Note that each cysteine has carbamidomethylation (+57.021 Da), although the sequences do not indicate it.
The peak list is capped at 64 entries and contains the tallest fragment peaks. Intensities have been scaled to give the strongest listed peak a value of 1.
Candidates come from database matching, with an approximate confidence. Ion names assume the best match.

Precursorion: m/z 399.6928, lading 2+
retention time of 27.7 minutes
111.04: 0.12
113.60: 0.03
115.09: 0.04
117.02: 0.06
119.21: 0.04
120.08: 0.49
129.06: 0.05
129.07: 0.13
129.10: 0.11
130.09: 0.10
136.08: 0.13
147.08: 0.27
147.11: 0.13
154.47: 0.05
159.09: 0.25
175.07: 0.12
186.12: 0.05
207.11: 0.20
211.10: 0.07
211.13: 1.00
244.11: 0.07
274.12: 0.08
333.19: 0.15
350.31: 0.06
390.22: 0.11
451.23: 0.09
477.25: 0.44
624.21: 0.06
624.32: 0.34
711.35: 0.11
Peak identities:
ion	m/z
immonium F	120.08
y1-H2O	129.10
y1-NH3	130.09
a2	147.08
y1	147.11
immonium W	159.09
b2	175.07
GW internal	244.11
y2	333.19
y3	390.22
y4	477.25
y5	624.32
y6	711.35
Leading candidate: SSFSGWK, probability 0.99
Mods: none
Chemical formula: C37H51N9O11
Calculated monoisotopic mass: 797.3708 Da
Matched intensity: 54%
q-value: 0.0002

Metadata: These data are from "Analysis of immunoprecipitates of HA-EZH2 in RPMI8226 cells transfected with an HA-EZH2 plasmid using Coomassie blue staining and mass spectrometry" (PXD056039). The biological material was derived from Homo sapiens. Conditions of this sample: strain: RPMI8226; material: myeloma cell line immunoprecipitate; genotype: transfected with HA-EZH2 plasmid; treatment: anti-HA immunoprecipitation (bait HA-EZH2); extract: anti-HA immunoprecipitate, SDS-PAGE gel band, trypsin digest. Proteins were cut into peptides with trypsin. Setup: LTQ Orbitrap, HCD.